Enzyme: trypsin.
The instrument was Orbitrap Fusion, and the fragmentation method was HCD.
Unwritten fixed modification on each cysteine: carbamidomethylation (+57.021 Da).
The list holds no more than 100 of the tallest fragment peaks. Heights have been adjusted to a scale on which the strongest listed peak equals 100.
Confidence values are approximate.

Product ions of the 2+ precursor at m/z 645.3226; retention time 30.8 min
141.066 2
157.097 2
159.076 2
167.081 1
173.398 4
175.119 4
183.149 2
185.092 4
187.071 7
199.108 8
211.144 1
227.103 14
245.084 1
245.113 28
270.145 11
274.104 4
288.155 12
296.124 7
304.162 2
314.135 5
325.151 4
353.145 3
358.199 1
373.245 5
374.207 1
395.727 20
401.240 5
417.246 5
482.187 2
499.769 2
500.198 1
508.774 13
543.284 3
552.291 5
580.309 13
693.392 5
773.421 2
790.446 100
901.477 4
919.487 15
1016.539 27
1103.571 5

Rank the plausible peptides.
* ADSPEPIYLER: near certain, 99%

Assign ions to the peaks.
{"157.097": "internal-SP-CO", "159.076": "a2", "167.081": "internal-SP-H2O", "175.119": "y1", "183.149": "internal-PI-CO", "185.092": "internal-SP", "187.071": "b2", "199.108": "internal-PE-CO", "211.144": "internal-PI", "227.103": "internal-PE", "274.104": "b3", "296.124": "internal-SPE-H2O", "304.162": "y2", "314.135": "internal-SPE", "353.145": "b4-H2O", "374.207": "internal-PIY", "395.727": "y6²⁺", "417.246": "y3", "482.187": "b5-H2O", "499.769": "y8-H2O²⁺", "500.198": "b5", "508.774": "y8²⁺", "543.284": "y9-H2O²⁺", "552.291": "y9²⁺", "580.309": "y4", "693.392": "y5", "773.421": "y6-NH3", "790.446": "y6", "901.477": "y7-H2O", "919.487": "y7", "1016.539": "y8", "1103.571": "y9"}

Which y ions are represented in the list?
y1, y2, y3, y4, y5, y6, y7, y8 and y9.

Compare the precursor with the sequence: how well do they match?
Theoretical m/z 645.3222; mass error +0.6 ppm.

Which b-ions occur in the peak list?
b2, b3 and b5.

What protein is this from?
aminomethyltransferase (gcvT, A0A0D8FXL8), residues 318 to 328.